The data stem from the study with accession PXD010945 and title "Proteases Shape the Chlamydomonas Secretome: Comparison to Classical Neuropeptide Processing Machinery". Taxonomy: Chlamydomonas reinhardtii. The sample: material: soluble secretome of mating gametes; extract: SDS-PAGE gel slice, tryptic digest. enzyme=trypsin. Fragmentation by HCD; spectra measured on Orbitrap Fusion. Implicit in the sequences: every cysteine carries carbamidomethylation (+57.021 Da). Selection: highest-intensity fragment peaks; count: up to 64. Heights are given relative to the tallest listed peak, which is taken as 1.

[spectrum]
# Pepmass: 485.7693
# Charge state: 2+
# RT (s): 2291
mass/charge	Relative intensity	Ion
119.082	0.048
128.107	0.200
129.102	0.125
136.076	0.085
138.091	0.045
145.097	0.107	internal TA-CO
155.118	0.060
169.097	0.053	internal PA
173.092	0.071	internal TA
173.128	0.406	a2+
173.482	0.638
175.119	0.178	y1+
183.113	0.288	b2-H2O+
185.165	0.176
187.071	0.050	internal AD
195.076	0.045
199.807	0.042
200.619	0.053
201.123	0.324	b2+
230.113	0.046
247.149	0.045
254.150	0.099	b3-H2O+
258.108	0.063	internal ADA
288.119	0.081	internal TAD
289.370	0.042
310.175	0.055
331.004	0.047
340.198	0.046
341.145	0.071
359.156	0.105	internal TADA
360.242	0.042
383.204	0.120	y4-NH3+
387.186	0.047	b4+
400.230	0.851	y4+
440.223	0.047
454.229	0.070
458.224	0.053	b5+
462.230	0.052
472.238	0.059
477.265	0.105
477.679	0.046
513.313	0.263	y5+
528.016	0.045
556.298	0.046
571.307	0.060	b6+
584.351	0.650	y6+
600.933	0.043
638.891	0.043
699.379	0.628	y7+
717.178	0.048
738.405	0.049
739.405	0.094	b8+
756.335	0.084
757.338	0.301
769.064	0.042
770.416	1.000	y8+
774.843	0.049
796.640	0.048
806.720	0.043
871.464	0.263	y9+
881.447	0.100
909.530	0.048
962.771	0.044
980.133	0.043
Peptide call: VTADALPAGR [very strong, 99%]
PTMs: none
Formula: C41H71N13O14
Calculated monoisotopic mass: 969.5243 Da
Error: -0.3 ppm
Share of listed intensity explained: 64%
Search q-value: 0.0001
Protein: peptidylprolyl isomerase (CHLRE_10g417500v5, A0A2K3D8X0)
Position in protein: 21-30
Protein's organism: Chlamydomonas reinhardtii
Order not fixed by the main ion series: P7-A8